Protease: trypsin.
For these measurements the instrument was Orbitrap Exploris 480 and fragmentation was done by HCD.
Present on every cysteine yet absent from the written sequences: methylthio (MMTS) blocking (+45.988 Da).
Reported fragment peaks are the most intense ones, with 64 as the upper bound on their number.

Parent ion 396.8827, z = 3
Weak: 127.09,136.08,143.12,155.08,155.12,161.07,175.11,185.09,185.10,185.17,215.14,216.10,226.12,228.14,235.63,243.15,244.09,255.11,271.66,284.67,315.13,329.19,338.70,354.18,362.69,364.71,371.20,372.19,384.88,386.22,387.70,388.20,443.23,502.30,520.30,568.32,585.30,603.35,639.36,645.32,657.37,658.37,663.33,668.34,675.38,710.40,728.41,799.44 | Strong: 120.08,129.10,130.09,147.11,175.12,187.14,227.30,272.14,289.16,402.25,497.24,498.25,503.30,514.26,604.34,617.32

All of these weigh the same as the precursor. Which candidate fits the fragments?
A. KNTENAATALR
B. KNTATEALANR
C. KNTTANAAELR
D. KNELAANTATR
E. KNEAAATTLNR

The answer is E. b and y ions with a match: 2 for A, 5 for B, 2 for C, 4 for D and 11 for E.

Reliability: 0.99
Annotated peaks:
y1 175.12
b2-NH3 226.12
b2 243.15
y2-NH3 272.14
y2 289.16
internal-NEA 315.13
y6-H2O^2 329.19
b3-H2O 354.18
y7-H2O^2 364.71
b3 372.19
y3 402.25
b4 443.23
y4 503.30
b5 514.26
b6 585.30
y5 604.34
y6-H2O 657.37
b7-H2O 668.34
y6 675.38
y7-H2O 728.41
y8-H2O 799.44